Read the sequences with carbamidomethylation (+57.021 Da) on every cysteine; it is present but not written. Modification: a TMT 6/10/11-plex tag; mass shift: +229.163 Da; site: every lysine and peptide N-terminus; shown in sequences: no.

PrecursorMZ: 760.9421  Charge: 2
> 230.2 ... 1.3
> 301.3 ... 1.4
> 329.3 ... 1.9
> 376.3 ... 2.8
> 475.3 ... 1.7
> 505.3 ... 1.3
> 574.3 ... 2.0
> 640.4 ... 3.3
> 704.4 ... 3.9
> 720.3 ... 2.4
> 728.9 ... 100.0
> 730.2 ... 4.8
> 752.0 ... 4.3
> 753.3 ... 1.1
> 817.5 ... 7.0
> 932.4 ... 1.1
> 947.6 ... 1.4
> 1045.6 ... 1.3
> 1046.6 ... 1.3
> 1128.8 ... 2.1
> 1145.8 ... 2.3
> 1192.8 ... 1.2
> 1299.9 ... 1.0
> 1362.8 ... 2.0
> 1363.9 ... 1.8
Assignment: VM[Oxidation]IDNEVVK
Certainty: high, 99%
PTMs: oxidation on M2; Elemental formula: C61[13C]8H119N13[15N]2O20S; Share of listed intensity explained: 20%; Bond coverage: 5 of 8; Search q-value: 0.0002; Source protein: Calnexin (PAPYR_413, A0ABQ8UVM9); Residues: 636-644; Taxon: Paratrimastix pyriformis; Observed mass: 1519.870 Da; Order not shown by the fragments: M2-D4, N5-E6
Peak assignments:
329.3 → b1
376.3 → y1
475.3 → y2
574.3 → y3
704.4 → b4
752.0 → precursor-H2O(2+)
817.5 → y5
947.6 → b6
1046.6 → b7
1128.8 → b8-NH3
1145.8 → b8

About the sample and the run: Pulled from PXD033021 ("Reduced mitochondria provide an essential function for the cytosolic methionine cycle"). Biological source: Paratrimastix pyriformis. Experimental condition: material: cells; tmt channels: differential centrifugation subcellular fractions (LOPIT). Proteins were cut into peptides with trypsin. Note that the data were acquired on Orbitrap Fusion with CID fragmentation. Fragment tolerance: 0.5 m/z.